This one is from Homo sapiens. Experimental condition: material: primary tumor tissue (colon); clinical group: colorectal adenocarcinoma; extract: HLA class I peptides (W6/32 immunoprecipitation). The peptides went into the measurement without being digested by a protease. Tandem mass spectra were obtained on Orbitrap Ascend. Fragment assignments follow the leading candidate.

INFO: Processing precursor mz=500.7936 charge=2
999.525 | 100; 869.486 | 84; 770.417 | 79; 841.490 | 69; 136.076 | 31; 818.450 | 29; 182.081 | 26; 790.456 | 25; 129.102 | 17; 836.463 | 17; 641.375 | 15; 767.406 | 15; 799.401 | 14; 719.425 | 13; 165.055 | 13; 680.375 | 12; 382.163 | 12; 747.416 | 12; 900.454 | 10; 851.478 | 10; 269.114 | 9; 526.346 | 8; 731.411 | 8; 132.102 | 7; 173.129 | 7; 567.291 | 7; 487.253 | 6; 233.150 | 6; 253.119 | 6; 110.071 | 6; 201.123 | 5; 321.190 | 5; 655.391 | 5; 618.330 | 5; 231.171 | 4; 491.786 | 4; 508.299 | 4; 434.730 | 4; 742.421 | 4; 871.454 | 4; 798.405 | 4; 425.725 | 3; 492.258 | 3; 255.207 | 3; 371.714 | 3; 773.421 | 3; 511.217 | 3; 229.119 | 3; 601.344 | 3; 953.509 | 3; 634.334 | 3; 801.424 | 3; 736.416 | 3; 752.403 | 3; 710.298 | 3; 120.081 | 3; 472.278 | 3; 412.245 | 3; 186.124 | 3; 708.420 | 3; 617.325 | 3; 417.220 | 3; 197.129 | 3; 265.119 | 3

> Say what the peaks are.
132.102 y1
231.171 y2
773.421 y7
526.346 b5
641.375 b6
321.190 b6²⁺
770.417 b7
869.486 b8
752.403 b7-H2O
851.478 b8-H2O
742.421 a7
841.490 a8
491.786 precursor-H2O²⁺

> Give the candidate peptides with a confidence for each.
VKRAADEVL
Confidence: 99%
Looks chimeric with: YERKGLAY/2 at m/z 500.27, with y1 182.081, y2 253.119, b5 634.334, b6 747.416, b7 818.450, y7 836.463